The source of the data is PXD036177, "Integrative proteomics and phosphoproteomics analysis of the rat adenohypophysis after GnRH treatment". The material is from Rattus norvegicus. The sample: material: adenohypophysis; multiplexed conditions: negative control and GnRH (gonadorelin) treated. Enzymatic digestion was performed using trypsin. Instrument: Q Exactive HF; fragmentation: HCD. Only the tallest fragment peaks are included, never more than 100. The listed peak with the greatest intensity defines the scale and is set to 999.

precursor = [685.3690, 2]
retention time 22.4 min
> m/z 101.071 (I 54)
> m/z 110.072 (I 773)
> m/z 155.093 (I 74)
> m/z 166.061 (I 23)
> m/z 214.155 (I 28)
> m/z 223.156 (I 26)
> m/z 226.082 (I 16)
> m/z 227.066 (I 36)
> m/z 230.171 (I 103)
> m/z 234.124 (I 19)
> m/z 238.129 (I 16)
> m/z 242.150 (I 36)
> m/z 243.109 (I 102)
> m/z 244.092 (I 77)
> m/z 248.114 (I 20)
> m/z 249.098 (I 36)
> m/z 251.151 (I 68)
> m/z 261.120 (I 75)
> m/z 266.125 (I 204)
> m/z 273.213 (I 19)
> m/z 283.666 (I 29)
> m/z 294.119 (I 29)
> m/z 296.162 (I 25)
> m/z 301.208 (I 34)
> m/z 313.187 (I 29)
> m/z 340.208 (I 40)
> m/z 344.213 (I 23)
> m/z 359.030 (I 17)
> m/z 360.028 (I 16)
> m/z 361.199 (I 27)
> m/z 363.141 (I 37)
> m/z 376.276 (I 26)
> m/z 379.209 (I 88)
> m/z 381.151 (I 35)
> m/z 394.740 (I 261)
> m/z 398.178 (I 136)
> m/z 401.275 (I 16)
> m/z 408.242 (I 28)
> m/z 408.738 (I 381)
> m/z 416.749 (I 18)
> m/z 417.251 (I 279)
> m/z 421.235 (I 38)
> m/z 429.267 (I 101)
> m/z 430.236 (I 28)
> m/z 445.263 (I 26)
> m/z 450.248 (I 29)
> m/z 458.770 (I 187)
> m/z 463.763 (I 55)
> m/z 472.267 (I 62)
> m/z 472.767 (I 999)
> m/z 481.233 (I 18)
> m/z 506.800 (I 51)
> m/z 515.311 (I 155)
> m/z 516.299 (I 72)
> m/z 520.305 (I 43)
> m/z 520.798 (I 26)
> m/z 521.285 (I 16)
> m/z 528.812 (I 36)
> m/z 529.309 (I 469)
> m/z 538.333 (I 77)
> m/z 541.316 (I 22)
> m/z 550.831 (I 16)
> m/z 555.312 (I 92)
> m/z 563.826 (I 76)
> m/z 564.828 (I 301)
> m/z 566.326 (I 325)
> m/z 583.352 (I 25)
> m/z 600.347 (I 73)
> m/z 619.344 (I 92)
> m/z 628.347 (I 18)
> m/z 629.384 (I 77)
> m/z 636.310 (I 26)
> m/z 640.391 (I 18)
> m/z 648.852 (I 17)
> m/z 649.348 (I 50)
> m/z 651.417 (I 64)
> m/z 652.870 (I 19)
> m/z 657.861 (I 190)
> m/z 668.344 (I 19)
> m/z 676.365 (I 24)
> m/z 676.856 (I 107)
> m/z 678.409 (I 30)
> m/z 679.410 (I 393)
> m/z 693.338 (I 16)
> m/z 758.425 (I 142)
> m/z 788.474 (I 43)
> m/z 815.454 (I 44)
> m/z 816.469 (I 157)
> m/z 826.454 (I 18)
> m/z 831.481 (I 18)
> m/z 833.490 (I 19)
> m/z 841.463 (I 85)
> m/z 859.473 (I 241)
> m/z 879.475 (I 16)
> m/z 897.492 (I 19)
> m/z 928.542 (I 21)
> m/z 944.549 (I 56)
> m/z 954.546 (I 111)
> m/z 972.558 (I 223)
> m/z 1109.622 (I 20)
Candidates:
1. (+229.16)-NTALETLHQN | 99%
Formula: C55[13C]4H97N16[15N]O20
Monoisotopic mass: 1368.7200 Da
Error: +2.5 ppm
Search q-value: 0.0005
Source protein: Actin-related protein 2/3 complex subunit 1A (Arpc1a, Q99PD4)
Residues: 316-325
Observed mass: 1368.723 Da
Cleavage: one end was not made by the enzyme
Residues the ladder does not order: none
Peak labels:
- 101.071: Imm-Q
- 110.072: Imm-H
- 230.171: cleaved tag
- 243.109: y2-H2O
- 244.092: y2-NH3
- 261.120: y2
- 344.213: b1
- 379.209: internal LHQ
- 381.151: y3-NH3
- 398.178: y3
- 445.263: b2
- 516.299: b3
- 555.312: b8^2+
- 619.344: b9^2+
- 629.384: b4
- 676.365: prec-H2O^2+
- 676.856: prec-NH3^2+
- 758.425: b5
- 831.481: a6
- 841.463: b6-H2O
- 859.473: b6
- 954.546: b7-H2O
- 972.558: b7
- 1109.622: b8